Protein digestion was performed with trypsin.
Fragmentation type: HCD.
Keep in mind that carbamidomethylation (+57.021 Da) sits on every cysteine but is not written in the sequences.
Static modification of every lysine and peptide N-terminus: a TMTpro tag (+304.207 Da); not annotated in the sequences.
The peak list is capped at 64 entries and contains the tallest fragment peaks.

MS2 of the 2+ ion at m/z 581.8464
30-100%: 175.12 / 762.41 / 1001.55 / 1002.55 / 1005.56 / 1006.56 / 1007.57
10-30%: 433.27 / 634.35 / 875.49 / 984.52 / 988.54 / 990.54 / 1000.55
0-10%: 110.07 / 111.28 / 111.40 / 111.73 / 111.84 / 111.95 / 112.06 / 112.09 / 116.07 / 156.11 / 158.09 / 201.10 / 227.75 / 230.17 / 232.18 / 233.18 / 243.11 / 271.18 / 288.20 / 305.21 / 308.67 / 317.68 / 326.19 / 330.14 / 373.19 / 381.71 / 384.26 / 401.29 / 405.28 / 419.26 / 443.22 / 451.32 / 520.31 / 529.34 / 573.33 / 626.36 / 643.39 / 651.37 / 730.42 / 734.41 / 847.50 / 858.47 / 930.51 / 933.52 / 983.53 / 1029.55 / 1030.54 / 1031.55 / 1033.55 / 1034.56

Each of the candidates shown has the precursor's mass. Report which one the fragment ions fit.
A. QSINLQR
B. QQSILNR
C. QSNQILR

The answer is C, QSNQILR. Matches (b and y ions) = 5 for A, 3 for B and 11 for C.

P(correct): 99%
Matched peaks:
R-NH3 immonium	112.09
y1-NH3	158.09
y1	175.12
y2-NH3	271.18
y2	288.20
tag ion	305.21
SNQ internal	330.14
y3-NH3	384.26
y3	401.29
a1	405.28
b1	433.27
SNQI internal	443.22
b2	520.31
y4	529.34
prec-NH3^2	573.33
y5-NH3	626.36
b3	634.35
y5	643.39
y6	730.42
a4	734.41
b4	762.41
a5	847.50
b5	875.49